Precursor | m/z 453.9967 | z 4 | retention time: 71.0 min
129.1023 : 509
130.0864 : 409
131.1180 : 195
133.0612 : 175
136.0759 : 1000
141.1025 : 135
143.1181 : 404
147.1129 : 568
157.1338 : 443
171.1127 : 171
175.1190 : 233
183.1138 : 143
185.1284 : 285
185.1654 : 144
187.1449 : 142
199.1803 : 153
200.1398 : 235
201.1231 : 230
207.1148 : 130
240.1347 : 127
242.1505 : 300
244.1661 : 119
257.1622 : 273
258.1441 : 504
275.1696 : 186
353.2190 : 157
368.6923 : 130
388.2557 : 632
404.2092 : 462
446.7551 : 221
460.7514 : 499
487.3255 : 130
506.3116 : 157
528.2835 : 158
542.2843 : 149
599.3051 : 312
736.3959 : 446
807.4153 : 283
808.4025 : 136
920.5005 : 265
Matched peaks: 147.1129 [y1 +K]; 275.1696 [y2 +Q]; 388.2557 [y3 +L]; 487.3255 [y4 +V]; 244.1661 [y4^2]; 185.1284 [b2 +AL]; 807.4153 [b7]; 404.2092 [b7^2]; 920.5005 [b8 +L]; 460.7514 [b8^2]; 542.2843 [b9^2 +Y]; 599.3051 [b10^2 +N]; 129.1023 [y1-H2O]; 130.0864 [y1-NH3]; 257.1622 [y2-H2O]; 258.1441 [y2-NH3]; 157.1338 [a2]; 242.1505 [int. LQ]; 136.0759 [imm(Y)]
Interpretation: ALAHREELYNEVLQK (firm, 99%)
Modifications: none; Elemental formula: C80H129N23O25; Theoretical neutral mass: 1811.9530 Da; Precursor error: +2.6 ppm; Intensity explained: 65%; Bond coverage: 9 of 14; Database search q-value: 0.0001; Protein match: J domain-containing protein (dnj-16, C1P627); Organism: Caenorhabditis elegans; Residues the ladder does not order: A1-L2, A3-E7

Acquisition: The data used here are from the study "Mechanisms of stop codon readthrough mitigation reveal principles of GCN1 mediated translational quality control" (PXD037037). The study's record names Caenorhabditis elegans and Homo sapiens. The protease used was trypsin. Tandem mass spectra were obtained on Q Exactive HF by means of HCD fragmentation.